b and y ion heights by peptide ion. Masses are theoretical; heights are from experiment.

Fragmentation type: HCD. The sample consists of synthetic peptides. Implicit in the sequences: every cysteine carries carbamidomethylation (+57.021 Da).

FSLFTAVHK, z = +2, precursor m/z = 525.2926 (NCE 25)
147.113 (0.120)(y1)  235.108 (0.600)(b2)
284.172 (0.200)(y2)  348.192 (0.170)(b3)
351.700 (0.040)(y6^2+)  383.240 (0.070)(y3)
408.242 (0.680)(y7^2+)  451.758 (0.400)(y8^2+)
454.277 (0.160)(y4)  495.260 (0.050)(b4)
555.325 (0.650)(y5)  596.308 (0.010)(b5)
667.345 (0.020)(b6)  702.393 (1.000)(y6)
766.413 (0.020)(b7)  815.477 (0.660)(y7)
902.509 (0.300)(y8)

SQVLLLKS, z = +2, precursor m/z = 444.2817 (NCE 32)
106.050 (0.030)(y1)  216.098 (1.000)(b2)
234.145 (0.450)(y2)  315.166 (0.220)(b3)
347.229 (0.210)(y3)  391.760 (0.030)(b7^2+)
428.250 (0.080)(b4)  460.313 (0.140)(y4)
541.334 (0.040)(b5)  573.397 (0.240)(y5)
672.465 (0.250)(y6)

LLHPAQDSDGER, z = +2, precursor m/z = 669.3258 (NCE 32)
175.119 (0.040)(y1)  361.183 (0.180)(y3)
364.234 (0.480)(b3)  487.712 (0.120)(y9^2+)
556.242 (0.210)(y10^2+)  563.242 (0.090)(y5)
678.269 (0.030)(y6)  806.328 (0.040)(y7)
877.365 (0.110)(y8)  974.417 (1.000)(y9)
977.469 (0.020)(b9)  1111.476 (0.040)(y10)

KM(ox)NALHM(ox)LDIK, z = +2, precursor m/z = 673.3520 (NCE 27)
147.113 (0.210)(y1)  260.197 (1.000)(y2)
276.138 (0.080)(b2)  375.224 (0.080)(y3)
461.218 (0.050)(b4)  488.308 (0.070)(y4)
535.787 (0.060)(y9^2+)  543.757 (0.440)(b9^2+)
574.302 (0.120)(b5)  600.299 (0.300)(b10^2+)
635.343 (0.100)(y5)  711.361 (0.070)(b6)
772.402 (0.170)(y6)  858.396 (0.040)(b7)
885.486 (0.090)(y7)  956.523 (0.050)(y8)
971.480 (0.030)(b8)  1070.566 (0.200)(y9)
1086.507 (0.450)(b9)  1199.591 (0.060)(b10)
1217.602 (0.070)(y10)

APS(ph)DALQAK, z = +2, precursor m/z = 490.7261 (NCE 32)
147.113 (0.140)(y1)  169.097 (0.190)(b2)
218.150 (0.190)(y2)  336.096 (0.020)(b3)
346.208 (0.130)(y3)  451.122 (0.070)(b4)
455.208 (1.000)(y8^2+)  459.293 (0.140)(y4)
522.160 (0.050)(b5)  530.330 (0.200)(y5)
635.244 (0.030)(b6)  645.357 (0.150)(y6)
763.302 (0.020)(b7)  812.355 (0.170)(y7)
909.408 (0.010)(y8)

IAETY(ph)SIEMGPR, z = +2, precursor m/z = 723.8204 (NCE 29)
175.119 (0.250)(y1)  185.128 (0.670)(b2)
272.172 (0.220)(y2)  314.171 (0.200)(b3)
329.193 (0.680)(y3)  415.219 (0.060)(b4)
460.234 (0.560)(y4)  567.238 (0.480)(y9^2+)
589.276 (0.740)(y5)  667.278 (0.230)(y11^2+)
702.360 (0.120)(y6)  789.392 (0.680)(y7)
1032.422 (0.550)(y8)  1133.470 (1.000)(y9)
1262.512 (0.180)(y10)  1333.549 (0.220)(y11)

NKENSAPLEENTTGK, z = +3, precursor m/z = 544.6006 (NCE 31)
147.113 (0.050)(y1)  204.134 (0.100)(y2)
287.135 (0.030)(b5^2+)  305.182 (0.120)(y3)
322.654 (0.060)(b6^2+)  371.180 (0.070)(b7^2+)
372.188 (0.080)(b3)  406.230 (0.080)(y4)
446.225 (0.010)(y8^2+)  486.231 (0.130)(b4)
494.751 (0.710)(y9^2+)  520.273 (0.160)(y5)
530.269 (0.030)(y10^2+)  573.263 (0.410)(b5)
644.300 (1.000)(b6)  649.315 (0.310)(y6)
741.353 (0.040)(b7)  743.344 (0.020)(b14^2+)
778.358 (0.690)(y7)  854.437 (0.080)(b8)
891.442 (0.310)(y8)  983.479 (0.010)(b9)
988.495 (0.410)(y9)

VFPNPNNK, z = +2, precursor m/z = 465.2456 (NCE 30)
147.113 (0.020)(y1)  247.144 (0.200)(b2)
261.156 (0.060)(y2)  342.177 (0.890)(y6^2+)
375.199 (0.030)(y3)  415.711 (0.070)(y7^2+)
472.251 (1.000)(y4)  586.294 (0.220)(y5)
683.347 (0.990)(y6)  830.416 (0.030)(y7)

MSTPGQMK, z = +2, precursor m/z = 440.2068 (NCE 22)
147.113 (0.043)(y1)  219.080 (0.234)(b2)
278.153 (0.011)(y2)  280.647 (0.160)(y5^2+)
320.127 (0.053)(b3)  331.171 (0.192)(y6^2+)
463.233 (0.053)(y4)  560.286 (1.000)(y5)
661.334 (0.468)(y6)  748.366 (0.627)(y7)

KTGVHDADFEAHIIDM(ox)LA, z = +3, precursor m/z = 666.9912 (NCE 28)
203.139 (0.190)(y2)  230.150 (0.010)(b2)
319.666 (0.040)(b6^2+)  350.174 (0.020)(y3)
355.185 (0.030)(b7^2+)  386.240 (0.020)(b4)
412.698 (0.060)(b8^2+)  465.201 (0.010)(y4)
486.233 (0.020)(b9^2+)  523.299 (0.030)(b5)
550.754 (0.030)(b10^2+)  578.285 (0.050)(y5)
638.326 (0.020)(b6)  654.802 (0.320)(b12^2+)
709.363 (0.010)(b7)  711.344 (0.200)(b13^2+)
767.886 (0.130)(b14^2+)  824.390 (0.050)(b8)
825.400 (0.680)(b15^2+)  828.428 (0.010)(y7)
898.917 (1.000)(b16^2+)  955.459 (0.090)(b17^2+)
1100.501 (0.020)(b10)  1171.538 (0.020)(b11)